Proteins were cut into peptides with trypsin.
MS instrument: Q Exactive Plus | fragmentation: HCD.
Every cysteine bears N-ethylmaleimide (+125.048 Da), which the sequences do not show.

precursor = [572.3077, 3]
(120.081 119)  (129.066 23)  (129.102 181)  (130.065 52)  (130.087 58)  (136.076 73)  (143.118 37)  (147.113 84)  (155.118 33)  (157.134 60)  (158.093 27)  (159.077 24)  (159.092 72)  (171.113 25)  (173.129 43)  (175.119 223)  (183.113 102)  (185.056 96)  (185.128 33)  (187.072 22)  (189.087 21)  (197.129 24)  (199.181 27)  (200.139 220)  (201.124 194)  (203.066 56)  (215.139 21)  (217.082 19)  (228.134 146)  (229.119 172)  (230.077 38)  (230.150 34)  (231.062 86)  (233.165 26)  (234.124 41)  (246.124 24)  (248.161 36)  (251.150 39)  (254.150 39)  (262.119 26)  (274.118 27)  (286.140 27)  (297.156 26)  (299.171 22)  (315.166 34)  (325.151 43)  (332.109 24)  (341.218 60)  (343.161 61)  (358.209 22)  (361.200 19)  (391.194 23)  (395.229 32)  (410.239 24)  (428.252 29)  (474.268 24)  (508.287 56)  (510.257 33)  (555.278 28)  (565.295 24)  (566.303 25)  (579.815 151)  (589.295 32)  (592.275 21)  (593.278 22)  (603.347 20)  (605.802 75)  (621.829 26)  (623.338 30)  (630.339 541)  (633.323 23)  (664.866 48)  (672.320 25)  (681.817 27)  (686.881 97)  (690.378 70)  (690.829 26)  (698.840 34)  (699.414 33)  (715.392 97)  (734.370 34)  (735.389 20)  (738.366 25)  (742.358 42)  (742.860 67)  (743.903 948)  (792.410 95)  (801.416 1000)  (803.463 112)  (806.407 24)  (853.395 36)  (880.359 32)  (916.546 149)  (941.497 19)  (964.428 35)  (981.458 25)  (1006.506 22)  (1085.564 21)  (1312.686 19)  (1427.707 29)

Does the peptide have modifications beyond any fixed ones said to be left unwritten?
None to report.

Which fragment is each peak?
y1+ +R	175.119
y4+ +AID	474.268
y10++	579.815
y11++ +T	630.339
y12++ +I	686.881
y13++ +G	715.392
y14++ +G	743.903
y15++ +D	801.416
b2+ +ID	229.119
b3+ +G	286.140
b4+ +G	343.161
b13+	1312.686
y1-NH3+	158.093
y11-NH3++	621.829
y14-NH3++	735.389
y15-H2O++	792.410
b4-H2O+	325.151
a2+	201.124
a4+	315.166
precursor-H2O+++	566.303
GI-CO internal	143.118
AI-CO internal	157.134
TG internal	159.077
GI internal	171.113
AI internal	185.128
IT-H2O internal	197.129
IT internal	215.139
GGI internal	228.134
DGG internal	230.077

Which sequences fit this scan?
IDGGITGTLRQEAIDR
ID confidence: 0.99

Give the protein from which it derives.
Chromodomain-helicase-DNA-binding protein Mi-2 homolog (Mi-2, O97159), residues 1098 to 1113 (not unique: other genes encoding it, 1).

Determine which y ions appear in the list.
y1, y4, y10, y11, y12, y13, y14 and y15.

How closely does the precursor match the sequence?
Theoretical m/z 572.3076; mass error +0.2 ppm.